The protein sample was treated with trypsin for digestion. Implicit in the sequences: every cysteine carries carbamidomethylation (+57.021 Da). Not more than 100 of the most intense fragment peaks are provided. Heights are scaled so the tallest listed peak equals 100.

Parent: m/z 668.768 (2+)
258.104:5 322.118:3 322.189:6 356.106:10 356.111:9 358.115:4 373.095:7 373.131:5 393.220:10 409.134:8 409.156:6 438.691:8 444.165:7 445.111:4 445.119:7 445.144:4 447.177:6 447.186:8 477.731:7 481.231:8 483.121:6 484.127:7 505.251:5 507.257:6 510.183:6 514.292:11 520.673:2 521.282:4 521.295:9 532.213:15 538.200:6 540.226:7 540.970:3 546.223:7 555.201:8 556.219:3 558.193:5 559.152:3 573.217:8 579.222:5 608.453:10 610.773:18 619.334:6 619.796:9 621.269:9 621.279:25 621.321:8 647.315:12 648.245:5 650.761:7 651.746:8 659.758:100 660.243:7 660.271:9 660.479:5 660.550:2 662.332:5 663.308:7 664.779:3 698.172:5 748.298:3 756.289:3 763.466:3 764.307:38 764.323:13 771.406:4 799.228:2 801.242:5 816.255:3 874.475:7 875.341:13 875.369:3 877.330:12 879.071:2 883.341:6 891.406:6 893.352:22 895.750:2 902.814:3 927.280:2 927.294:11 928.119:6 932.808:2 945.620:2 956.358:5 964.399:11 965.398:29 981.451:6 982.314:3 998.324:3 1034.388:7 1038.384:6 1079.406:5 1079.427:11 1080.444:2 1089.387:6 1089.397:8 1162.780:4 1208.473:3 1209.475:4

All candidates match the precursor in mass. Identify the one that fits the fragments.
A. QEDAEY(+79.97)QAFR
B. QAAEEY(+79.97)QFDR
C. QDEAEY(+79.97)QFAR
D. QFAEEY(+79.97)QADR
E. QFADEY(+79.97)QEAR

Answer: A

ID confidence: 0.99
Ions assigned:
m/z 258.10: b2+
m/z 322.19: y2+
m/z 356.11: b3-NH3+
m/z 373.13: b3+
m/z 393.22: y3+
m/z 444.17: b4+
m/z 447.18: y6++
m/z 521.28: y4+
m/z 555.20: b5-H2O+
m/z 573.22: b5+
m/z 659.76: precursor-H2O++
m/z 660.24: precursor-NH3++
m/z 764.31: y5+
m/z 799.23: b6-NH3+
m/z 816.26: b6+
m/z 875.34: y6-H2O+
m/z 893.35: y6+
m/z 927.28: b7-NH3+
m/z 964.40: y7+
m/z 998.32: b8-NH3+
m/z 1079.43: y8+
m/z 1208.47: y9+